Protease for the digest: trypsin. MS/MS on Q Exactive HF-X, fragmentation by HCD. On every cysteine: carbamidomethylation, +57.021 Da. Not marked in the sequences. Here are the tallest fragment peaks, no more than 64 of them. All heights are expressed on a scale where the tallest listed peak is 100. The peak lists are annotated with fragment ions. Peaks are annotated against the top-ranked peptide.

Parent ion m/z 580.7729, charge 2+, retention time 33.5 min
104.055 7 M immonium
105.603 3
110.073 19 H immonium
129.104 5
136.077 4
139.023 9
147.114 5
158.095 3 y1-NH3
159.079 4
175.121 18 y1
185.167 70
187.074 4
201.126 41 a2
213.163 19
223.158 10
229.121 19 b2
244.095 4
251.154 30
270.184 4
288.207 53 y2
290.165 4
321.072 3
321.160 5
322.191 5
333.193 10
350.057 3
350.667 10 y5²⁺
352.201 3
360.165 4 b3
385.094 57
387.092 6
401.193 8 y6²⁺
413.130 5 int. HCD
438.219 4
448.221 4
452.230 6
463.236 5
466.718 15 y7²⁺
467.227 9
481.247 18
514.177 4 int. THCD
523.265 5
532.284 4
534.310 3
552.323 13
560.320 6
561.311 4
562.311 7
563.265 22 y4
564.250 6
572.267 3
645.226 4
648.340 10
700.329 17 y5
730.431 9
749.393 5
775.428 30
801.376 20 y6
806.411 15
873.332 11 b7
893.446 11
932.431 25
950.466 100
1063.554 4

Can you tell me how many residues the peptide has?
Its length is 9 residues.

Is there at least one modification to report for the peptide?
No, there is none to report.

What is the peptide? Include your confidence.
{"DIMTHCDIR": 0.99}

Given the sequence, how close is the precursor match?
The mass error is +17.1 ppm, as the calculated m/z is 580.7630.

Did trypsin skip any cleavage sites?
No site was missed.

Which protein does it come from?
Dihydroxyacetone kinase transcriptional activator DhaS (dhaS, A0AAW8RA78, Carnobacterium divergens), residues 31 to 39.